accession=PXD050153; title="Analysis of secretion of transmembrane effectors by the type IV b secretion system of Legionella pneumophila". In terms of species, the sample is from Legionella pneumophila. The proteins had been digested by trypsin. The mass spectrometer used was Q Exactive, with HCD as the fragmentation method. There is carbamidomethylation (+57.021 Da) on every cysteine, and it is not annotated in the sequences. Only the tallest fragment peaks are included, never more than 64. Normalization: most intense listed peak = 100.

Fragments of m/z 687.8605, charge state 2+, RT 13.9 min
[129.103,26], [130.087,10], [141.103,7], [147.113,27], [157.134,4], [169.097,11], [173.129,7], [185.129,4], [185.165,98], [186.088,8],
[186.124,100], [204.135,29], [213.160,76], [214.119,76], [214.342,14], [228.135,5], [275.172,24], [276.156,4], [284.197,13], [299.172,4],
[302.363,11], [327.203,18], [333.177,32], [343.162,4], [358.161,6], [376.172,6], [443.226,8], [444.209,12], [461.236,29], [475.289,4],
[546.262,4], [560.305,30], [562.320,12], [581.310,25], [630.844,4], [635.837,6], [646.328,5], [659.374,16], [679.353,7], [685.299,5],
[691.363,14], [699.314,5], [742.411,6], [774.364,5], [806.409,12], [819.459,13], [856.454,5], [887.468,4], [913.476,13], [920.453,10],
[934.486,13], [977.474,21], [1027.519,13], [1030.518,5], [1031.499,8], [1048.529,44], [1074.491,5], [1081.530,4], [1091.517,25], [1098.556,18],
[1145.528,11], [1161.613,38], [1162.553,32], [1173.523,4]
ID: VLANGNM[Oxidation]VVQGEK (99%)
Mods: oxidation on M7; Formula: C57H99N17O20S; Monoisotopic mass: 1373.6973 Da; Precursor mass error: +6.6 ppm; Intensity explained: 54%; Species: Legionella pneumophila; Measured neutral mass: 1373.706 Da
Annotation: a2 at 185.165, b2 at 213.160, y11 at 1162.553, y3 at 333.177, y5 at 560.305, y4 at 461.236, y1 at 147.113, y1-H2O at 129.103, y10 at 1091.517, y9 at 977.474, y11-CH4SO at 1098.556, internal VVQ at 327.203, y6 at 659.374, y9-CH4SO at 913.476, b3 at 284.197, y10-CH4SO at 1027.519, y4-NH3 at 444.209, y7 at 806.409, y11-NH3 at 1145.528, y1-NH3 at 130.087, y8 at 920.453, y4-H2O at 443.226, internal AN at 186.088, y7-CH4SO at 742.411, y10-NH3 at 1074.491, b7-NH3 at 699.314, internal VQ at 228.135, y8-CH4SO at 856.454, internal LA at 185.129, internal LA-CO at 157.134, internal LAN at 299.172, y2 at 276.156, y10(2+) at 546.262